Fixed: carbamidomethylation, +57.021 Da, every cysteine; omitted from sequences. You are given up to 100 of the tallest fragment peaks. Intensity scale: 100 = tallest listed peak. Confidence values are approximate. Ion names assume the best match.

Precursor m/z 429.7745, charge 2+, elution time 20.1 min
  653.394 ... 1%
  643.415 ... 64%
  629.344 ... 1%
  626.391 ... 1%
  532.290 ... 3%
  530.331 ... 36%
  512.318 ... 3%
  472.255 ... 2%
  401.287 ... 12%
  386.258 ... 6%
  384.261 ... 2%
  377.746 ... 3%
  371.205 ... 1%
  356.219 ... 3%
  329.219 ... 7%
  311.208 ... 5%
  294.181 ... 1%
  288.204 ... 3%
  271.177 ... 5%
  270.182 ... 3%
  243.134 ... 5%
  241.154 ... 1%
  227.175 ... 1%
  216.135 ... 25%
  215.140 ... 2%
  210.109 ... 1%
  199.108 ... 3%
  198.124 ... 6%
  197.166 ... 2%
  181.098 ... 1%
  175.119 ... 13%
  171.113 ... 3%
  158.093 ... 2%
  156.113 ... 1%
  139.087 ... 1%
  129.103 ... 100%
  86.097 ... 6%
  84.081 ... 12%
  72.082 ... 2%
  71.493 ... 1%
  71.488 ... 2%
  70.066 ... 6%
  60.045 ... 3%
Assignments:
* 175.119 = y_1 +R
* 288.204 = y_2 +L
* 401.287 = y_3 +I
* 530.331 = y_4 +E
* 643.415 = y_5 +I
* 386.258 = y_6++ +K
* 216.135 = b_2 +SK
* 329.219 = b_3 +I
* 158.093 = y_1-NH3
* 271.177 = y_2-NH3
* 384.261 = y_3-NH3
* 512.318 = y_4-H2O
* 626.391 = y_5-NH3
* 377.746 = y_6-NH3++
* 198.124 = b_2-H2O
* 199.108 = b_2-NH3
* 311.208 = b_3-H2O
* 60.045 = a_1
* 215.140 = internal IE-CO
* 227.175 = internal IL
* 243.134 = internal IE
* 356.219 = internal IEI
* 84.081 = Imm-K-NH3
* 86.097 = Imm-L/I
ID: SKIEILR
Est. probability: 0.99
Not ruled out: none found
Mods: none | Molecular formula: C38H71N11O11 | Precursor error: +1.2 ppm | Bond coverage: 6 of 6 | Precursor neutral mass: 857.534 Da | Order not shown by the fragments: none
Probably co-isolated: RVDTVSPPYPR (3+), giving b_3 371.205, b_4 472.255, y_4 532.290, y_5 629.344

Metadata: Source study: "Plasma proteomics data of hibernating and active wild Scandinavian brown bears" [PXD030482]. Sample species: Ursus arctos arctos. The sample: material: blood plasma (EDTA); extract: 50K MWCO filter permeate. Enzyme: trypsin. MS/MS on Q Exactive HF, fragmentation by HCD.